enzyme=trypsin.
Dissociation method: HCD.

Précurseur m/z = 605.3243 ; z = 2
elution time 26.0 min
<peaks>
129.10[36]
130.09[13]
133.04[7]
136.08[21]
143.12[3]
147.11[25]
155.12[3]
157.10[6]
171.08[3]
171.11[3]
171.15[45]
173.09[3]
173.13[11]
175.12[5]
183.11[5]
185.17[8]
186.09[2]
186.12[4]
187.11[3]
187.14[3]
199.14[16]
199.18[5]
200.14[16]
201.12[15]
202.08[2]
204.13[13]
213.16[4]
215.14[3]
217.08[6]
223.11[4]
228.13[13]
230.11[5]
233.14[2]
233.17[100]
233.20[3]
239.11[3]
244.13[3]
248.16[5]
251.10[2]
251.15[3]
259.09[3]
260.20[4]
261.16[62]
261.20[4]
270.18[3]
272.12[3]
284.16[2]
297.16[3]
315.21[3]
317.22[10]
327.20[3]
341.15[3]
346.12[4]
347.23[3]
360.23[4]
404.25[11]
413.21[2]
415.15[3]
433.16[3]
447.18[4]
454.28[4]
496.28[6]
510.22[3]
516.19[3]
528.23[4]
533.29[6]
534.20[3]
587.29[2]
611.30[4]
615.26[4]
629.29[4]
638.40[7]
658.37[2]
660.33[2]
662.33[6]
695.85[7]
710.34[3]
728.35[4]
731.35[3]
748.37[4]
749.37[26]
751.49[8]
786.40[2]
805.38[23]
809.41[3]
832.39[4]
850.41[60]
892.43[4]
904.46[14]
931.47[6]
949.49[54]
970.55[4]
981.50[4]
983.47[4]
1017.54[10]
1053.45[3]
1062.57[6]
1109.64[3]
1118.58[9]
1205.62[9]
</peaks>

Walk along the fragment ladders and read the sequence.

A neutral mass of 1208.634 Da follows from the precursor at m/z 605.3243 with charge 2+.

y series, reading in from the C-terminus, initial value water plus a proton (19.018):
y1 147.11: +128.09 = K
y2 204.13: +57.02 = G
y3 317.22: +113.09 = L/I
y4 404.25: +87.03 = S
y5 533.29: +129.04 = E
y6 662.33: +129.04 = E
y7 749.37: +87.04 = S
y8 850.41: +101.04 = T
y9 949.49: +99.08 = V
y10 1062.57: +113.08 = L/I
MH+ minus the last y ion: 147.07 = F

Reading from the N-terminal end, the b series starts at a proton (1.007):
b2 261.16: +260.15 = a gap, perhaps F + L/I
b3 360.23: +99.07 = V

matched_peptide = FLVTSEESIGK; calculated_mass = 1208.629 Da. The mass differences alone cannot distinguish L from I.

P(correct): 99%
Peak labels: {"y1": 147.11, "y2": 204.13, "y3": 317.22, "y4": 404.25, "y5": 533.29, "y6": 662.33, "y7": 749.37, "y8": 850.41, "y9": 949.49, "y10": 1062.57, "b2": 261.16, "b3": 360.23, "y1-H2O": 129.10, "y1-NH3": 130.09, "y2-H2O": 186.12, "y2-NH3": 187.11, "y9-H2O": 931.47, "a2": 233.17, "internal IG-CO": 143.12, "internal IG": 171.11, "internal VT-CO": 173.13, "internal VT-H2O": 183.11, "internal LV-CO": 185.17, "internal VT": 201.12, "internal LV": 213.16, "internal SE": 217.08, "internal EE": 259.09, "internal SEE": 346.12, "internal SEES": 433.16}
Probably co-isolated: VGDSVIAIHGIK, 2+, precursor 604.86. Ions: b2 157.10, y2 260.20, b3 272.12, y4 454.28, y6 638.40, y7 751.49, y11 1109.64